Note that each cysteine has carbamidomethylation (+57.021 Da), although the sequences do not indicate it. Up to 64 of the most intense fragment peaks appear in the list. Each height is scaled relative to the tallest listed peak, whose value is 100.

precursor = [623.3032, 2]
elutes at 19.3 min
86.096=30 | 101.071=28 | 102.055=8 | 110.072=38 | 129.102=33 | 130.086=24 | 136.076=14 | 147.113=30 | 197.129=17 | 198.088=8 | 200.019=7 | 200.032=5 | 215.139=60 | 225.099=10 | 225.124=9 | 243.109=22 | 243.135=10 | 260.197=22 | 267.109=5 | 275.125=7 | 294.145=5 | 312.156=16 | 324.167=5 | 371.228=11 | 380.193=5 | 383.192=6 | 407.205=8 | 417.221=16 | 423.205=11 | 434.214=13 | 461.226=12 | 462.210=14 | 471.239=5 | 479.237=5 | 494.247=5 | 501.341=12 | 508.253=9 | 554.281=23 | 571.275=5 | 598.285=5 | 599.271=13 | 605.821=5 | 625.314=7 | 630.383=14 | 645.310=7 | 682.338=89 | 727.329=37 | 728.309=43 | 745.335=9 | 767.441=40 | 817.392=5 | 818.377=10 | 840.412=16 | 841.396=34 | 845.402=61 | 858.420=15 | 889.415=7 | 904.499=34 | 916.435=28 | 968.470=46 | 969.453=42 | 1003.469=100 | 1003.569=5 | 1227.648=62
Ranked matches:
- EISAYGAHNQR (0.99)
Modified residues: none | Precursor mass error: +1.6 ppm | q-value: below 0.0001
Labelled peaks: 417.221 y3 +NQR, 554.281 y4 +H, 625.314 y5 +A, 682.338 y6 +G, 845.402 y7 +Y, 423.205 y7²⁺, 916.435 y8 +A, 1003.469 y9 +S, 243.135 b2 +EI, 225.124 b2-H2O, 312.156 b3-H2O, 383.192 b4-H2O, 102.055 a1, 215.139 a2, 86.096 immonium L/I, 101.071 immonium Q, 110.072 immonium H, 136.076 immonium Y
Further peaks fit a co-eluting peptide: QNVHHEIQLK [z=2] - 147.113 y1, 243.109 b2, 260.197 y2, 479.237 b4, 501.341 y4, 630.383 y5, 745.335 b6, 767.441 y6, 858.420 b7, 904.499 y7, 1003.569 y8

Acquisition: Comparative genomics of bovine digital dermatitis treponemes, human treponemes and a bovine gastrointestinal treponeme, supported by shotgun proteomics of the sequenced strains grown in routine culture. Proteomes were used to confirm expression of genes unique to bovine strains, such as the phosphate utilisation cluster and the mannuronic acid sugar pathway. Sample conditions: organism: Treponema phagedenis; material: cell pellet. The proteins had been digested by trypsin. Instrument for these spectra: Q Exactive.